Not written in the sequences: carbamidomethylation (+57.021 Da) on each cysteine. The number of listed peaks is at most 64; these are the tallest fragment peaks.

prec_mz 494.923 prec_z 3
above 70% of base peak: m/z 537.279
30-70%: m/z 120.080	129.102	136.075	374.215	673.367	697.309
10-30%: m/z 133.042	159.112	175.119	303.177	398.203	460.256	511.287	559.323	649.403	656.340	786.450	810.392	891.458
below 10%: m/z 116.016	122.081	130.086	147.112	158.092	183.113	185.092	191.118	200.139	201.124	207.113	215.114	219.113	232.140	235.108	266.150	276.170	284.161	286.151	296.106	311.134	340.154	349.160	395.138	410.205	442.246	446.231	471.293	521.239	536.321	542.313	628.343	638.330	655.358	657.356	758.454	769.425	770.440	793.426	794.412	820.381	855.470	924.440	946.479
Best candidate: KFPSVNLCYAAGR
Confidence: confident, 99%
Mods: only the fixed ones
Elemental formula: C66H103N19O18S
Theoretical neutral mass: 1481.7449 Da
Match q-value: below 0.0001
Taxon: Pisum sativum
Precursor neutral mass: 1481.747 Da
Order taken from the database: K1-F2, P3-S4
Fragment annotation: 537.279 (y5), 697.309 (y6), 374.215 (y4), 136.075 (Imm-Y), 673.367 (b6), 120.080 (Imm-F), 303.177 (y3), 175.119 (y1), 398.203 (internal PSVN), 133.042 (Imm-C(cam)), 656.340 (b6-NH3), 810.392 (y7), 786.450 (b7), 511.287 (internal PSVNL), 559.323 (b5), 460.256 (b4), 232.140 (y2), 207.113 (internal YA-CO), 158.092 (y1-NH3), 286.151 (y3-NH3), 395.138 (internal CYA), 276.170 (b2), 442.246 (b4-H2O), 266.150 (internal PSV-H2O), 758.454 (a7), 185.092 (internal PS), 284.161 (internal PSV), 215.114 (y2-NH3), 946.479 (b8), 769.425 (b7-NH3), 655.358 (b6-H2O), 924.440 (y8), 235.108 (internal YA), 349.160 (y6++)

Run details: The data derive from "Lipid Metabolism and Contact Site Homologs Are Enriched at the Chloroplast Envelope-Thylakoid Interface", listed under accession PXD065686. The sample was taken from Lathyrus oleraceus. Pea chloroplasts were lysed, and membranes were separated on discontinuous then continuous sucrose gradients. Fractions were TCA-precipitated, gel-loaded and digested in-gel with trypsin. Peptides were run by nano-LC-MS/MS on a CSH C18 column with an Orbitrap Eclipse and searched with Mascot. Recorded for this sample: material: chloroplast membrane fraction; extract: sucrose gradient membrane fraction, in-gel tryptic digest. Protease used: trypsin. The data come from Orbitrap Eclipse.